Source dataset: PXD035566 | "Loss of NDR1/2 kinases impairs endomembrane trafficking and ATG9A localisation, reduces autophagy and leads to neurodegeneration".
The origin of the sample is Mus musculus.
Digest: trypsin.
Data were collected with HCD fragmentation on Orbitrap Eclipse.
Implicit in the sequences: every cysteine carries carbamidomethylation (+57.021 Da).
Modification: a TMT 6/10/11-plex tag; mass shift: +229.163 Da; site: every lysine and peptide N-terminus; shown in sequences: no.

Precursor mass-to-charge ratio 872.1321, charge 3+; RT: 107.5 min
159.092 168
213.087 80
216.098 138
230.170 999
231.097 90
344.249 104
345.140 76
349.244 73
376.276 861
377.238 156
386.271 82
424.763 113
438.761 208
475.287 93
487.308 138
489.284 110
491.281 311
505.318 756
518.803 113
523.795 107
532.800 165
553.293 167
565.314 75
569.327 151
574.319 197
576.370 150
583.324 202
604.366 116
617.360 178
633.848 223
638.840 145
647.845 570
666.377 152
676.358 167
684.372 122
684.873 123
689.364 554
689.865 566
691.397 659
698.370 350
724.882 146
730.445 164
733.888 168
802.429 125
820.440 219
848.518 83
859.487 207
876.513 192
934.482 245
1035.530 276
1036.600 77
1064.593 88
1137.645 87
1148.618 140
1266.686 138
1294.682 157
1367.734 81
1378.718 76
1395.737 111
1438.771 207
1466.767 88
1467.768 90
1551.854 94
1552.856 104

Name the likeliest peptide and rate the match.
RTFLETSTETALTNEWEK [99%]

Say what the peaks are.
230.170 = whole tag, 376.276 = y1, 505.318 = y2, 691.397 = y3, 647.845 = b9(2+), 689.865 = b10-H2O(2+)+i, 689.364 = b10-H2O(2+), 698.370 = b10(2+), 1035.530 = y6, 934.482 = y5, 820.440 = y4, 438.761 = b5(2+), 1438.771 = a11, 859.487 = b5-NH3, 583.324 = b8(2+), 574.319 = b8-H2O(2+), 876.513 = b5, 617.360 = b3-NH3, 159.092 = immonium W, 733.888 = b11(2+), 532.800 = b7(2+), 730.445 = b4-NH3, 1294.682 = b9, 724.882 = b11-H2O(2+), 638.840 = b9-H2O(2+), 1148.618 = y7, 216.098 = TN internal, 487.308 = y2-H2O, 1266.686 = a9, 802.429 = y4-H2O, 1395.737 = b10, 489.284 = b6(2+), 523.795 = b7-H2O(2+), 231.097 = ET internal, 1467.768 = b11+i, 1064.593 = b7, 1466.767 = b11, 848.518 = a5, 386.271 = b1, 1367.734 = a10, 213.087 = ET-H2O internal, 1036.600 = a7, 345.140 = TNE internal

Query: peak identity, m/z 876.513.
That peak, m/z 876.513, is b5: the first 5 residues (RTFLE), charge 1+.

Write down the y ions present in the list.
y1, y2, y3, y4, y5, y6 and y7.

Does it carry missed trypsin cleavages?
The enzyme failed to cut after R1, giving a count of 1.